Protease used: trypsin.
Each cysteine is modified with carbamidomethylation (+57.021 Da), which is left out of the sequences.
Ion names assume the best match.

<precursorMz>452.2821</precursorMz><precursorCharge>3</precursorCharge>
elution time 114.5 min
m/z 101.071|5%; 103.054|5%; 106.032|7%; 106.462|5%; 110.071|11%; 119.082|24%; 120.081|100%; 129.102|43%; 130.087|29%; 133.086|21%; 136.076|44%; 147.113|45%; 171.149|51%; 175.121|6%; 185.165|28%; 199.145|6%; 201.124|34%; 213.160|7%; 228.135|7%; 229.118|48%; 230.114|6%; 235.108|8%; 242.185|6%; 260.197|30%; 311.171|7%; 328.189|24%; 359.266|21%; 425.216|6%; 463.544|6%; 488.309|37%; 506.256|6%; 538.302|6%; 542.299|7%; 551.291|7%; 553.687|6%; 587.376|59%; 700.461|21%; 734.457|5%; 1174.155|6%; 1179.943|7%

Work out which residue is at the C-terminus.
K, lysine.

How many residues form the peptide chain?
It contains 13 residues.

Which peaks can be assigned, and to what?
immonium Q 101.071
y1-H2O 129.102
y1-NH3 130.087
y1 147.113
a2 171.149
b2 199.145
internal GGL 228.135
y2-H2O 242.185
y2 260.197
internal VEV 328.189
y3 359.266
y4 488.309
b6 542.299
y5 587.376
y6 700.461

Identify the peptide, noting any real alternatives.
VVTQGGLIVEVLK
Reliability: 99%
Competing matches: nothing close

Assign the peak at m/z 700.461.
Ion: y6. m/z: 700.461. Corresponds to the last 6 residues (IVEVLK), charge 1+.